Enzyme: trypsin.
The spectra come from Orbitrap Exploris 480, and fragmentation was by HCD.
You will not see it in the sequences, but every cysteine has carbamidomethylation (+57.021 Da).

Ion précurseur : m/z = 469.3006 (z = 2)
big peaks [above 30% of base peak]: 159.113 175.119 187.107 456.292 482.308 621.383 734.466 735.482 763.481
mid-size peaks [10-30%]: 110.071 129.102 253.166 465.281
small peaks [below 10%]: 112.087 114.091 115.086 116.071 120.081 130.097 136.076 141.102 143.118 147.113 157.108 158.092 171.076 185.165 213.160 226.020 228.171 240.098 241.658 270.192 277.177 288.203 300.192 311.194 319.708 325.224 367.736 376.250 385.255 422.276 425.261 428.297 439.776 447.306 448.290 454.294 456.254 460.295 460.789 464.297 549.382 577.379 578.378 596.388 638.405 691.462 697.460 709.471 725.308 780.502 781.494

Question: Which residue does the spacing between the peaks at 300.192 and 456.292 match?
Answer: Gap 156.100: arginine (R), residue mass 156.101.

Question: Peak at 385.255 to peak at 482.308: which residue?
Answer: The step is 97.053; proline (P) has residue mass 97.053 and matches it.

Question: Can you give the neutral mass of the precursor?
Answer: The expression (m/z − 1.00728) × 2 evaluates to 936.587 Da.

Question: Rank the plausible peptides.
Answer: SVIRPPLR
Confidence: 99%

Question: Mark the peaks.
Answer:
175.119	y1
159.113	a2
482.308	y4
734.466	y6-NH3
735.482	a7
763.481	b7
187.107	b2
456.292	b4
621.383	y5-NH3
465.281	y4-NH3
112.087	Imm-R-NH3
460.295	parent-H2O^2+
367.736	y6-NH3^2+
376.250	y6^2+
185.165	internal VI-CO
158.092	y1-NH3
241.658	y4^2+
460.789	parent-NH3^2+
277.177	b5^2+
428.297	a4
288.203	y2
319.708	y5^2+
311.194	y5-NH3^2+
157.108	y1-H2O
385.255	y3
300.192	b3
213.160	internal VI
270.192	y2-H2O
464.297	y4-H2O
638.405	y5